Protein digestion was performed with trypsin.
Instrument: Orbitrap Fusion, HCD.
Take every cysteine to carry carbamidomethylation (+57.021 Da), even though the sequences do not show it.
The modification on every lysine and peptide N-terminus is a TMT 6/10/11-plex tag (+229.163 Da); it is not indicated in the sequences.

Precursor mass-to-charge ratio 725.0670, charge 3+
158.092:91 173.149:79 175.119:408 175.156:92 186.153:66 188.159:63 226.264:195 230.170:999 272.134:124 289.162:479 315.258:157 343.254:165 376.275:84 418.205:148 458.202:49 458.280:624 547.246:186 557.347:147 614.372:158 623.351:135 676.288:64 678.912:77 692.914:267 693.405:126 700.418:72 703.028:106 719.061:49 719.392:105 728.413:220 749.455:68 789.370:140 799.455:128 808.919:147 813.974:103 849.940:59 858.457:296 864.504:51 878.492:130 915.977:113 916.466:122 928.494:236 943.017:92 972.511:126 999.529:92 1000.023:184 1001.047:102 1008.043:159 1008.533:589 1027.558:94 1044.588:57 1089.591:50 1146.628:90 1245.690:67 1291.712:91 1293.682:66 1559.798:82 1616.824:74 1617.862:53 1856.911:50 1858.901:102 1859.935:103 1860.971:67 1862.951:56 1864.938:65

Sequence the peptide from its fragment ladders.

With m/z 725.0670 and charge 3+, the precursor has a neutral mass of 2172.179 Da.

y series, read from the C-terminus, starting from water plus a proton (19.018):
y1 175.119: +156.101 = R
y2 289.162: +114.043 = N
y3 418.205: +129.043 = E
y4 547.246: +129.041 = E
y5 676.288: +129.042 = E
y6 789.370: +113.082 = L/I
y7 1146.628: +357.258 = K(+229.16)
y8 1245.690: +99.062 = V
y ion 1616.824: +371.134 = unidentified residues
Delta (MH+ - last y): 556.36 = unidentified residues

b ions, from the N-terminus, starting at a proton (1.007):
b1 343.254: +342.247 = L/I with the terminal +229.16
b2 458.280: +115.026 = D
b3 557.347: +99.067 = V
b4 614.372: +57.025 = G
b5 728.413: +114.041 = N
b6 799.455: +71.042 = A
b7 928.494: +129.039 = E
b8 1027.558: +99.064 = V

The peptide matched here is LDVGNAEVKLEEENR; its mass is calculated as 2172.179 Da. Telling L from I takes more than these masses.

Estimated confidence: 99%
Interpreted peaks: y1-NH3 158.092, y1 175.119, cleaved tag 230.170, y2-NH3 272.134, y2 289.162, a1 315.258, b1 343.254, y3 418.205, b2 458.280, y4 547.246, b3 557.347, b4 614.372, y8++ 623.351, y5 676.288, b9++ 692.914, a5 700.418, p-H2O+++ 719.061, p-NH3+++ 719.392, b5 728.413, b10++ 749.455, y6 789.370, b6 799.455, y12++ 808.919, b11++ 813.974, y13-NH3++ 849.940, y13++ 858.457, b12++ 878.492, y14++ 915.977, b7 928.494, b13++ 943.017, b8 1027.558, y7 1146.628, y8 1245.690, y12 1616.824